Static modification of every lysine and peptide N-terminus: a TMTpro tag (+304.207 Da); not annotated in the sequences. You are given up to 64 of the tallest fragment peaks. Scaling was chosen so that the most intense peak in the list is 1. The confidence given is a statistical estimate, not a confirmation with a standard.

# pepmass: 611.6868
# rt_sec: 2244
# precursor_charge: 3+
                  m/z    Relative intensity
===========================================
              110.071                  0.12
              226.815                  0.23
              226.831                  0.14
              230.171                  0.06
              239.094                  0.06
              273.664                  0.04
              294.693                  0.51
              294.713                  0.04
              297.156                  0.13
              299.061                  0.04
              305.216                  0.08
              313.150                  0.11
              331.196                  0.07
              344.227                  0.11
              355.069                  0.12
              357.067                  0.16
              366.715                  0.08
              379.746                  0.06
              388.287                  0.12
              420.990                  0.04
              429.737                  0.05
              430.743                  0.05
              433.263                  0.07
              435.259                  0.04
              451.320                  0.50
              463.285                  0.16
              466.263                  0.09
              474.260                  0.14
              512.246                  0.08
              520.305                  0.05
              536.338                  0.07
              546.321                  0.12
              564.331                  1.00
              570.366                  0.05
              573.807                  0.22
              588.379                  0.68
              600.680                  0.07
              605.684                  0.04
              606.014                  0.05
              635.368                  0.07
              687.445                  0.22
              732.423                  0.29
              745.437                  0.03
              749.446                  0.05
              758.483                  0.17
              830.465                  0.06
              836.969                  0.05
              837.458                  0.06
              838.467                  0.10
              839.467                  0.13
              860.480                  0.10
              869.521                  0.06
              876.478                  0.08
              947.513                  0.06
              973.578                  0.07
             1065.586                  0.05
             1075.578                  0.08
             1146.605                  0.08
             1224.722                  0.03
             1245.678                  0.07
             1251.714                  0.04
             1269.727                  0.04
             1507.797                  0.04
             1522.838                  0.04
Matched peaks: -
ID: no peptide assigned

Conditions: Proteins were subjected to digestion with trypsin. Mass spectrometer used: Orbitrap Fusion Lumos.